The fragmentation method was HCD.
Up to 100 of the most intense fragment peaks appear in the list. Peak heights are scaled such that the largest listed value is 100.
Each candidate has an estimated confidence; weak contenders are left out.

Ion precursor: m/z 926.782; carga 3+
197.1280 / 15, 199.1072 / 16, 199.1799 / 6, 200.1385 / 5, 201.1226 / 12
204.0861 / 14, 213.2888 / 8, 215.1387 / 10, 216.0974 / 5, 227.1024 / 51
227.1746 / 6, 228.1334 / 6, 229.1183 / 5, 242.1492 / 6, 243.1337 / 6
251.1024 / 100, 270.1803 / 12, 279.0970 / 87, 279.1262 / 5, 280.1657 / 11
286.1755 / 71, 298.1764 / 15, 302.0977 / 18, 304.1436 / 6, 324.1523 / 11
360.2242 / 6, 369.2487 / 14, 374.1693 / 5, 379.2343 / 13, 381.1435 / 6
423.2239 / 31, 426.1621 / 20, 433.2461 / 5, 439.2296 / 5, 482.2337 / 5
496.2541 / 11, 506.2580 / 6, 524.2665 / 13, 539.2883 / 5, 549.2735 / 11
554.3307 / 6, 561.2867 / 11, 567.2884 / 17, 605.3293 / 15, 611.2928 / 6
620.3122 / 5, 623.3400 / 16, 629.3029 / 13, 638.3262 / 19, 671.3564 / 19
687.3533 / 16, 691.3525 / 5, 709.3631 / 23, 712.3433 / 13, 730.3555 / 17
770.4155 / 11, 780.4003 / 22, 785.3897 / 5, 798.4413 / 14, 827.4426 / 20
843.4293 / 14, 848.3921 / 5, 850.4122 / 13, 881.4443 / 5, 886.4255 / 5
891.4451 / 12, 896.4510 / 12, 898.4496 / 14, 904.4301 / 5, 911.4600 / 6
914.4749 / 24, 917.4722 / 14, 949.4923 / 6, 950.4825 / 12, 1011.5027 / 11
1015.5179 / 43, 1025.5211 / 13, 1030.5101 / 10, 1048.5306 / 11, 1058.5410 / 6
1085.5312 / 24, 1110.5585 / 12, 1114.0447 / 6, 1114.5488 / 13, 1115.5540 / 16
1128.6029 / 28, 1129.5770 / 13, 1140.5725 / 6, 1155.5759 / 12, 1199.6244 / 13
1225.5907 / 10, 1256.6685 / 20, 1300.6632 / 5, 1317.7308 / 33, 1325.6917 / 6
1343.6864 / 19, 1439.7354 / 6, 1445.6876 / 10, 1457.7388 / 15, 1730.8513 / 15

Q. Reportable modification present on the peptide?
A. No, there is none to report.

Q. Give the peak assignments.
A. 286.1755 y3 | 433.2461 y4 | 671.3564 y6 | 770.4155 y7 | 827.4426 y8 | 914.4749 y9 | 1015.5179 y10 | 1128.6029 y11 | 1199.6244 y12 | 1256.6685 y13 | 1343.6864 y14 | 1457.7388 y15 | 1730.8513 y17 | 279.0970 b2 | 426.1621 b3 | 848.3921 b7 | 896.4510 y9-H2O | 1325.6917 y14-H2O | 1439.7354 y15-H2O | 1114.0447 b21-H2O++ | 251.1024 a2 | 216.0974 int(SGA) | 242.1492 int(GAL) | 280.1657 int(PVT-H2O) | 298.1764 int(PVT) | 324.1523 int(PEP) | 374.1693 int(FPE) | 423.2239 int(PEPV) | 623.3400 int(PEPVTV) | 1114.5488 b21-H2O++ M+1

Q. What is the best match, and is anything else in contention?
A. DYFPEPVTVSWNSGALTSGVHTFPAV
Certainty: near certain

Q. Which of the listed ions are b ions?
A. b2, b3 and b7.

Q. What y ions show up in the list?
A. y3, y4, y6, y7, y8, y9, y10, y11, y12, y13, y14, y15 and y17.